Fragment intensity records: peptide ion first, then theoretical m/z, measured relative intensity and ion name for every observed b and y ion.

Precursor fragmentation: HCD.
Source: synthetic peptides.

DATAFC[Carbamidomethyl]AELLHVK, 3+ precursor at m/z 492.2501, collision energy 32
(147.113, 19%) y1
(187.071, 58%) b2
(192.124, 5%) y3++
(246.181, 27%) y2
(248.666, 2%) y4++
(288.119, 15%) b3
(305.208, 4%) y5++
(359.156, 5%) b4
(383.240, 64%) y3
(405.248, 4%) y7++
(485.263, 41%) y8++
(496.324, 50%) y4
(506.225, 3%) b5
(558.797, 42%) y9++
(594.316, 15%) y10++
(609.408, 58%) y5
(644.840, 7%) y11++
(738.451, 56%) y6
(809.488, 100%) y7
(969.519, 67%) y8
(1116.587, 22%) y9
(1187.624, 2%) y10

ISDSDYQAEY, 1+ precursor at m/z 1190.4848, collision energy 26
(182.081, 4%) y1
(201.123, 3%) b2
(311.124, 5%) y2
(316.150, 3%) b3
(382.161, 4%) y3
(403.182, 6%) b4
(510.219, 37%) y4
(518.209, 36%) b5
(673.283, 20%) y5
(681.273, 44%) b6
(788.310, 2%) y6
(809.331, 100%) b7
(875.342, 3%) y7
(880.368, 91%) b8
(990.369, 3%) y8
(1009.411, 77%) b9
(1077.401, 4%) y9

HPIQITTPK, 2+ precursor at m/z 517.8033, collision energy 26
(235.119, 44%) b2
(244.166, 52%) y2
(345.213, 7%) y3
(446.261, 4%) y4
(449.274, 100%) y8++
(559.345, 7%) y5
(687.404, 22%) y6
(791.441, 19%) b7
(800.488, 41%) y7
(897.540, 81%) y8

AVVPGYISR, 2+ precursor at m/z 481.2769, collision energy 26
(171.113, 32%) b2
(270.181, 13%) b3
(346.690, 74%) y6++
(396.224, 20%) y7++
(538.298, 2%) y4
(595.320, 7%) y5
(692.373, 100%) y6
(791.441, 10%) y7

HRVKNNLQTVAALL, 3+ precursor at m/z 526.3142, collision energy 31
(132.102, 46%) y1
(245.186, 17%) y2
(294.167, 5%) b2
(393.236, 3%) b3
(431.754, 2%) b7++
(495.783, 5%) b8++
(546.307, 11%) b9++
(595.841, 16%) b10++
(631.360, 56%) b11++
(666.878, 100%) b12++
(723.420, 21%) b13++
(862.501, 2%) b7
(990.559, 2%) b8

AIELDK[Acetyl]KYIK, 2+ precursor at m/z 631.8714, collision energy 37
(147.113, 41%) y1
(185.128, 100%) b2
(260.197, 15%) y2
(314.171, 29%) b3
(361.234, 10%) y5++
(418.747, 8%) y6++
(423.260, 26%) y3
(475.289, 12%) y7++
(539.811, 13%) y8++
(542.282, 1%) b5
(551.355, 25%) y4
(596.353, 7%) y9++
(712.388, 4%) b6
(721.461, 41%) y5
(836.488, 53%) y6
(949.572, 46%) y7
(1003.546, 11%) b8
(1078.614, 64%) y8
(1116.630, 1%) b9

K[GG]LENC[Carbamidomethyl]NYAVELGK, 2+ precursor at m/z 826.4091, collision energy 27
(147.113, 10%) y1
(204.134, 56%) y2
(317.218, 40%) y3
(356.229, 32%) b2
(446.261, 57%) y4
(485.272, 40%) b3
(518.729, 4%) b7++
(545.329, 25%) y5
(599.315, 11%) b4
(616.366, 27%) y6
(759.345, 10%) b5
(779.430, 16%) y7
(873.388, 8%) b6
(893.473, 18%) y8
(1036.452, 11%) b7
(1053.503, 22%) y9
(1107.489, 19%) b8
(1167.546, 57%) y10
(1206.557, 28%) b9
(1296.589, 100%) y11
(1335.600, 19%) b10
(1409.673, 18%) y12
(1448.684, 14%) b11

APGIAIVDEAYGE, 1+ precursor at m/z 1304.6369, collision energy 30
(169.097, 5%) b2
(226.119, 14%) b3
(339.203, 100%) b4
(368.145, 5%) y3
(410.240, 58%) b5
(523.324, 57%) b6
(622.392, 34%) b7
(737.419, 20%) b8
(866.462, 31%) b9
(937.499, 23%) b10
(1100.562, 6%) b11

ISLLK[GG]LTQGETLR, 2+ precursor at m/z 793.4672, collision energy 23
(175.119, 18%) y1
(288.203, 8%) y2
(314.207, 17%) b3
(389.251, 20%) y3
(427.292, 18%) b4
(518.293, 9%) y4
(575.315, 58%) y5
(580.325, 23%) y9++
(636.867, 47%) y10++
(669.429, 66%) b5
(693.409, 66%) y11++
(703.373, 32%) y6
(736.925, 47%) y12++
(782.513, 64%) b6
(804.421, 96%) y7
(883.561, 21%) b7
(917.505, 100%) y8
(1011.620, 31%) b8
(1068.641, 5%) b9
(1159.643, 56%) y9
(1197.684, 14%) b10
(1272.727, 9%) y10
(1298.731, 6%) b11
(1411.816, 14%) b12

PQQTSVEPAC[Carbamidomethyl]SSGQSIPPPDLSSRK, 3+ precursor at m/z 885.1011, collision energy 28
(226.119, 16%) b2
(354.177, 12%) b3
(450.251, 18%) y8++
(455.225, 5%) b4
(498.777, 47%) y9++
(542.257, 3%) b5
(590.362, 9%) y5
(641.325, 7%) b6
(770.368, 26%) b7
(802.442, 10%) y7
(867.421, 3%) b8
(899.495, 15%) y8
(938.458, 5%) b9
(942.468, 9%) y18++
(996.547, 100%) y9
(1098.488, 3%) b10
(1100.039, 2%) y21++
(1109.631, 3%) y10
(1150.563, 4%) y22++
(1185.521, 3%) b11
(1196.663, 5%) y11
(1214.592, 5%) y23++
(1544.665, 2%) b15
(1657.749, 2%) b16

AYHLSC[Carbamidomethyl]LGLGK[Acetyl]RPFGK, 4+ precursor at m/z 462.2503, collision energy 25
(147.113, 2%) y1
(204.134, 2%) y2
(277.833, 1%) y7+++
(315.527, 3%) y8+++
(334.535, 2%) y9+++
(366.660, 6%) b6++
(372.167, 3%) b3
(387.735, 1%) y6++
(416.245, 35%) y7++
(423.202, 2%) b7++
(448.255, 3%) y4
(472.787, 23%) y8++
(485.251, 4%) b4
(501.298, 100%) y9++
(537.964, 2%) y14+++
(557.840, 19%) y10++
(572.283, 3%) b5
(592.319, 6%) y15+++
(637.856, 3%) y11++
(732.313, 15%) b6
(831.484, 5%) y7
(845.397, 1%) b7
(902.419, 5%) b8

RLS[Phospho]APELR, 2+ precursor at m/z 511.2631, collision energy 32
(175.119, 34%) y1
(270.192, 14%) b2
(288.203, 100%) y2
(417.246, 1%) y3
(437.191, 1%) b3
(508.228, 3%) b4
(514.298, 14%) y4
(585.336, 24%) y5
(734.323, 15%) b6
(752.334, 2%) y6
(847.407, 2%) b7

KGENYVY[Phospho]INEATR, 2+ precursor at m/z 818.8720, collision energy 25
(175.119, 20%) y1
(186.124, 6%) b2
(276.167, 7%) y2
(315.166, 23%) b3
(347.204, 34%) y3
(429.209, 26%) b4
(476.246, 7%) y4
(590.289, 27%) y5
(592.273, 37%) b5
(691.341, 51%) b6
(703.373, 30%) y6
(754.825, 16%) y12++
(934.371, 17%) b7
(946.403, 99%) y7
(1045.471, 100%) y8
(1047.455, 21%) b8
(1161.498, 13%) b9
(1208.535, 59%) y9
(1290.540, 28%) b10
(1322.578, 34%) y10
(1361.577, 5%) b11
(1451.620, 7%) y11
(1508.642, 38%) y12